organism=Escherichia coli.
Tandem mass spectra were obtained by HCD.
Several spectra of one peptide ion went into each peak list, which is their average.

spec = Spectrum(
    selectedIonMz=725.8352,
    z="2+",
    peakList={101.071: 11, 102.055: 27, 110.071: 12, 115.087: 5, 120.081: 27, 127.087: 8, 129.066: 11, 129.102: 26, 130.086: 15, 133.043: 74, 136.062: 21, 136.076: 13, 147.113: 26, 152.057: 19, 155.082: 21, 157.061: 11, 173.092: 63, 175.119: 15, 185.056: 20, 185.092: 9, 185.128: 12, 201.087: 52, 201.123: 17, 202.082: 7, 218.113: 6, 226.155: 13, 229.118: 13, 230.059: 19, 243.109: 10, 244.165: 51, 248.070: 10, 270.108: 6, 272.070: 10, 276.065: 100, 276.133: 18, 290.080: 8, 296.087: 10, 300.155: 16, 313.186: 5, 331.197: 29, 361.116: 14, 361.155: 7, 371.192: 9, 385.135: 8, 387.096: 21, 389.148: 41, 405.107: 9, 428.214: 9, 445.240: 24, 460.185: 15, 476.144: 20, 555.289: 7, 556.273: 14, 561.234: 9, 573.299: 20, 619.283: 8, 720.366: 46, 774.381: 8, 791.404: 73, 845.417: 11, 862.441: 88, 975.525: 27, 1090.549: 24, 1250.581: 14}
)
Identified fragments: Imm-Q 101.071, Imm-E 102.055, Imm-F 120.081, y1-H2O 129.102, y1-NH3 130.086, Imm-C(cam) 133.043, y1 147.113, a2 173.092, int(SP) 185.092, int(LA) 185.128, b2 201.087, int(DL-CO) 201.123, int(NS) 202.082, y2-H2O 226.155, int(DL) 229.118, int(QN) 243.109, y2 244.165, int(C(+57.02)D-CO) 248.070, int(EC(+57.02)-H2O) 272.070, int(C(+57.02)D) 276.065, int(FQ) 276.133, int(EC(+57.02)) 290.080, int(DLA) 300.155, y3-H2O 313.186, y3 331.197, b3 361.116, int(DLAA) 371.192, int(EC(+57.02)D-H2O) 387.096, int(C(+57.02)DL) 389.148, int(EC(+57.02)D) 405.107, y4-NH3 428.214, y4 445.240, int(C(+57.02)DLA) 460.185, b4 476.144, y5-H2O 555.289, y5-NH3 556.273, y5 573.299, y6 720.366, y7-NH3 774.381, y7 791.404, y8-NH3 845.417, y8 862.441, y9 975.525, y10 1090.549, y11 1250.581
Best match: AEC(+57.02)DLAAFQNSPK [99%]
Mods: carbamidomethylation on C3 | Chemical formula: C61H95N17O22S | Calculated monoisotopic mass: 1449.6558 Da | Explained intensity: 83% | Cleavages seen: 11 of 12 | Species: Escherichia coli | Residues whose order the peaks leave open: A1-E2